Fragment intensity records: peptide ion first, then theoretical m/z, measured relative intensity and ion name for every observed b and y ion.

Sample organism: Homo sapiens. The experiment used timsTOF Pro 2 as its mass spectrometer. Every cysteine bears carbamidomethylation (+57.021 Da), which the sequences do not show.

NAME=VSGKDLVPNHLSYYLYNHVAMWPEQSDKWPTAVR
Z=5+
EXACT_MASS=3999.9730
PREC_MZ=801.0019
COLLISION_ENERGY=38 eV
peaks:
543.325 / 100 [y5]
1158.055 / 92 [y19^2+]
600.335 / 87 [b6]
1019.502 / 77 [y17^2+]
1294.641 / 71 [b22^2+]
707.360 / 69 [y12^2+]
487.251 / 65 [b5]
524.283 / 65 [b10^2+]
699.404 / 65 [b7]
865.920 / 53 [y14^2+]
910.499 / 50 [b9]
446.272 / 45 [y4]
729.404 / 45 [y6]
901.438 / 42 [y15^2+]
800.399 / 40 [y13^2+]
950.972 / 35 [y16^2+]
1059.558 / 34 [y9]
972.526 / 23 [y8]
843.946 / 19 [b15^2+]
705.872 / 18 [b13^2+]
857.499 / 16 [y7]
982.499 / 16 [b17^2+]

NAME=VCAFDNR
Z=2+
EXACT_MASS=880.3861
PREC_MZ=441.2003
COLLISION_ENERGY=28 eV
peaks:
289.162 / 100 [y2]
551.257 / 85 [y4]
622.294 / 66 [y5]
478.212 / 48 [b4]
782.325 / 39 [y6]
404.189 / 18 [y3]
331.143 / 15 [b3]

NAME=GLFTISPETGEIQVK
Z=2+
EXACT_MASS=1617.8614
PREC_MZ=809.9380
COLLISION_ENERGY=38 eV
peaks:
716.398 / 100 [b7]
1000.531 / 79 [y9]
1087.563 / 58 [y10]
171.113 / 52 [b2]
673.388 / 43 [y6]
532.313 / 34 [b5]
1200.647 / 34 [y11]
619.345 / 33 [b6]
903.478 / 31 [y8]
1448.763 / 17 [y13]
487.324 / 16 [y4]
1301.695 / 15 [y12]
419.229 / 10 [b4]
318.181 / 8 [b3]
374.240 / 7 [y3]
616.366 / 7 [y5]
774.436 / 7 [y7]

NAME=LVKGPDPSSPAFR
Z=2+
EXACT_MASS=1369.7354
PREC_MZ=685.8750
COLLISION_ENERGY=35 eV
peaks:
761.394 / 100 [y7]
1030.495 / 55 [y10]
490.277 / 45 [y4]
398.276 / 41 [b4]
577.309 / 40 [y5]
973.474 / 38 [y9]
881.473 / 30 [b9]
341.255 / 29 [b3]
1158.590 / 21 [y11]
610.356 / 18 [b6]
794.441 / 18 [b8]
664.341 / 15 [y6]
876.421 / 8 [y8]

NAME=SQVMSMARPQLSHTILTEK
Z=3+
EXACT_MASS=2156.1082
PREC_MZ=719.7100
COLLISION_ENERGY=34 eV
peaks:
921.982 / 100 [y16^2+]
971.516 / 83 [y17^2+]
856.462 / 61 [y15^2+]
377.203 / 50 [y3]
315.166 / 45 [b3]
615.310 / 41 [b11^2+]
711.907 / 26 [y12^2+]
747.425 / 26 [y13^2+]
704.419 / 25 [y6]
812.946 / 10 [y14^2+]
928.510 / 9 [y8]

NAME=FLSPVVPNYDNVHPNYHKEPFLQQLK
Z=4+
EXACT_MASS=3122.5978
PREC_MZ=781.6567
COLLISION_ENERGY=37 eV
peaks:
261.160 / 100 [b2]
821.441 / 97 [y13^2+]
437.263 / 96 [y7^2+]
1241.119 / 96 [y20^2+]
348.192 / 81 [b3]
873.519 / 61 [y7]
1641.875 / 60 [y13]
1290.653 / 57 [y21^2+]
516.314 / 49 [y4]
776.466 / 48 [y6]
1130.657 / 45 [y9]
260.197 / 43 [y2]
1054.040 / 43 [y17^2+]
565.832 / 42 [y9^2+]
889.970 / 36 [y14^2+]
939.505 / 34 [y15^2+]
1192.593 / 34 [y19^2+]
996.526 / 31 [y16^2+]
1002.562 / 19 [y8]
634.362 / 18 [y10^2+]
544.313 / 16 [b5]
1135.571 / 16 [y18^2+]

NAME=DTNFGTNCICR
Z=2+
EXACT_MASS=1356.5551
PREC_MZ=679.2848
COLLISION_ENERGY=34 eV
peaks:
880.376 / 100 [y7]
1027.445 / 50 [y8]
331.125 / 46 [b3]
722.307 / 41 [y5]
608.264 / 38 [y4]
448.234 / 31 [y3]
335.150 / 24 [y2]
478.193 / 23 [b4]
636.262 / 21 [b6]
1141.488 / 18 [y9]
823.355 / 15 [y6]
535.215 / 10 [b5]
910.336 / 5 [b8]

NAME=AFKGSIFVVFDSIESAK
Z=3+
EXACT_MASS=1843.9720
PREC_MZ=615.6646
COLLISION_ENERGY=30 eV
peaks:
749.368 / 100 [y7]
751.414 / 96 [b7]
949.551 / 72 [b9]
896.436 / 64 [y8]
850.482 / 53 [b8]
604.345 / 49 [b6]
634.341 / 49 [y6]
434.225 / 32 [y4]
547.309 / 27 [y5]
995.504 / 26 [y9]
721.382 / 23 [y13^2+]
1094.573 / 23 [y10]

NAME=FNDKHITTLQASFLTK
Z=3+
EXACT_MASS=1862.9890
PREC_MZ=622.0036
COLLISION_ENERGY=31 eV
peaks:
856.431 / 100 [b7]
666.382 / 98 [y6]
1109.620 / 91 [y10]
535.785 / 82 [b9^2+]
599.814 / 64 [b10^2+]
635.333 / 63 [b11^2+]
794.441 / 54 [y7]
642.299 / 52 [b5]
755.383 / 49 [b6]
508.313 / 39 [y4]
595.345 / 39 [y5]
1008.572 / 31 [y9]
859.449 / 16 [b15^2+]
907.525 / 16 [y8]
678.849 / 15 [b12^2+]
1070.563 / 15 [b9]

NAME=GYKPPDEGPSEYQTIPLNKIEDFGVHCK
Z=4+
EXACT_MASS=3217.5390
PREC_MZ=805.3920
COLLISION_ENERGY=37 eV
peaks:
778.898 / 100 [y13^2+]
444.202 / 61 [y3]
543.271 / 48 [y4]
1031.525 / 45 [y17^2+]
1320.574 / 41 [b12]
496.219 / 40 [y8^2+]
1028.468 / 39 [b10]
1104.514 / 39 [y9]
1096.046 / 38 [y18^2+]
1232.609 / 35 [y10]
374.184 / 32 [y6^2+]
660.791 / 30 [b12^2+]
730.372 / 29 [y12^2+]
349.187 / 28 [b3]
616.808 / 28 [y10^2+]
747.361 / 28 [y6]
307.143 / 28 [y2]
991.430 / 27 [y8]
1157.511 / 26 [b11]
835.440 / 24 [y14^2+]
949.993 / 22 [y16^2+]
885.964 / 20 [y15^2+]
446.240 / 18 [b4]
831.886 / 18 [b15^2+]
579.259 / 16 [b11^2+]
1114.565 / 16 [b20^2+]
673.830 / 16 [y11^2+]
1346.652 / 15 [y11]
775.344 / 14 [b14^2+]
844.384 / 14 [b8]
600.292 / 12 [y5]
862.388 / 9 [y7]
543.293 / 8 [b5]
787.362 / 8 [b7]
658.320 / 7 [b6]
941.436 / 7 [b9]
1139.562 / 7 [y19^2+]
1556.789 / 7 [y13]

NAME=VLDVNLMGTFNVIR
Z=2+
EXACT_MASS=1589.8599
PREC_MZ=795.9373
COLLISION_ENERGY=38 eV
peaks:
937.492 / 100 [y8]
328.187 / 96 [b3]
806.452 / 83 [y7]
541.298 / 61 [b5]
1164.619 / 49 [y10]
648.383 / 35 [y5]
654.382 / 34 [b6]
1050.576 / 32 [y9]
1491.799 / 32 [y13]
288.203 / 28 [y2]
749.430 / 28 [y6]
501.314 / 27 [y4]
213.160 / 18 [b2]
427.255 / 16 [b4]
1378.715 / 14 [y12]
785.423 / 6 [b7]
1263.688 / 6 [y11]